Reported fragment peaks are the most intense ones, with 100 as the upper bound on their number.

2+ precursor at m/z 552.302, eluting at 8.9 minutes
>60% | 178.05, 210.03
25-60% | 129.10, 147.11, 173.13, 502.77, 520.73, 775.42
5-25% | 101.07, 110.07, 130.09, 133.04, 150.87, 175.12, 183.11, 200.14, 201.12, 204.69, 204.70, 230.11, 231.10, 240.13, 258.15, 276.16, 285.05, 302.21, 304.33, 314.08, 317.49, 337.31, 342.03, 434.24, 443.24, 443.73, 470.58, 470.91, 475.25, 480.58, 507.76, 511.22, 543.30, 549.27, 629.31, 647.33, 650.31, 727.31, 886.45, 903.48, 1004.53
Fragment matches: 502.77 (y8^2); 129.10 (y1-18); 775.42 (y6); 147.11 (y1); 173.13 (a2); 443.73 (y7-17^2); 201.12 (b2); 903.48 (y7); 130.09 (y1-17); 647.33 (y5); 443.24 (y7-18^2); 101.07 (imm(Q)); 543.30 (prec-18^2); 1004.53 (y8); 886.45 (y7-17); 276.16 (y2); 183.11 (b2-18); 258.15 (y2-18); 629.31 (y5-18)
Proposed sequence: VTQKEELEK
Match probability: 0.99
Modified residues: none
Calculated mass: 1102.5870 Da
Intensity explained: 46%
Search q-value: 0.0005
Taxon: Homo sapiens

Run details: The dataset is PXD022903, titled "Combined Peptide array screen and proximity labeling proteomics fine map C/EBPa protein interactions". The sample is from Homo sapiens. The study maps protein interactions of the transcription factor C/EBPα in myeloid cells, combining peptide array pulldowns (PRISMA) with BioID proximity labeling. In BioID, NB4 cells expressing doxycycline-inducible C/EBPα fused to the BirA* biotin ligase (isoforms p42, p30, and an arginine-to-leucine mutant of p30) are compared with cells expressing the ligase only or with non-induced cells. Sample details: strain: NB4; material: cells; extract: neutravidin pulldown of biotinylated proteins; method: BioID, label-free DDA, Q Exactive HF-X. Digestion was done with trypsin. MS2 fragmentation method: HCD.